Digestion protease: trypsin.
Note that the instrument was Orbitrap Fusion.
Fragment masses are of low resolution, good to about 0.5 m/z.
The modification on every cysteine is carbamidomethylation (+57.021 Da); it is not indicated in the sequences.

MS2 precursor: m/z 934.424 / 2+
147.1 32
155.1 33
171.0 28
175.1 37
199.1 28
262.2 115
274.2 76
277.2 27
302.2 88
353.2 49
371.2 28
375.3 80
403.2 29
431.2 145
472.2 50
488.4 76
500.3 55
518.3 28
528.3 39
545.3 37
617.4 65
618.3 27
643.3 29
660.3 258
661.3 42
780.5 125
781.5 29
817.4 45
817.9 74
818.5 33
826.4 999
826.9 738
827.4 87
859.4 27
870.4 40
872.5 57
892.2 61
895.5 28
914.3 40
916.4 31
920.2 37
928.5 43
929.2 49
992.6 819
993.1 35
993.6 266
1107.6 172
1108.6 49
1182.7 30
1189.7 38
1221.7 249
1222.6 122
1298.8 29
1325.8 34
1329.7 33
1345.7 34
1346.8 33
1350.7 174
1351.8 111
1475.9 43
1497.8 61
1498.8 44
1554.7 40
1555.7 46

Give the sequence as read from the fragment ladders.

The precursor ion at m/z 934.424 carries charge 2+, so its neutral mass is 1866.833 Da.

Start at 19.018 (water plus a proton) and follow the y series from the C-terminus:
y1 175.1: +156.1 = R
y2 262.2: +87.1 = S
y3 375.3: +113.1 = L/I
y4 488.4: +113.1 = L/I
y5 617.4: +129.0 = E
y6 780.5: +163.1 = Y
y7 895.5: +115.0 = D
y8 992.6: +97.1 = P
y9 1107.6: +115.0 = D
y10 1221.7: +114.1 = N
y11 1350.7: +129.0 = E
y12 1497.8: +147.1 = F
y13 1554.7: +56.9 = G
Step from the last y ion to MH+: 313.1 = an unread stretch

b series, read from the N-terminus, starting from a proton (1.007):
b 371.2: +370.2 = an unread stretch
b 518.3: +147.1 = F

The steps fix {313.1}GFENDPDYELLSR, where a mass stands for residues that they leave open. Each L may be isoleucine.

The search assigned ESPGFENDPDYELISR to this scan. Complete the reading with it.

Gap 313.1 -> ESP (313.127)
Peptide mass: 1866.827 Da (calculated).

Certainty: 99%
Identified fragments: 175.1: y1, 199.1: b2-H2O, 262.2: y2, 353.2: b4-H2O, 371.2: b4, 375.3: y3, 488.4: y4, 500.3: b5-H2O, 518.3: b5, 617.4: y5, 618.3: y5 iso1, 780.5: y6, 781.5: y6 iso1, 826.4: y14++, 859.4: b8-NH3, 895.5: y7, 992.6: y8, 1107.6: y9, 1108.6: y9 iso1, 1221.7: y10, 1222.6: y10 iso1, 1350.7: y11, 1351.8: y11 iso1, 1497.8: y12, 1498.8: y12 iso1, 1554.7: y13, 1555.7: y13 iso1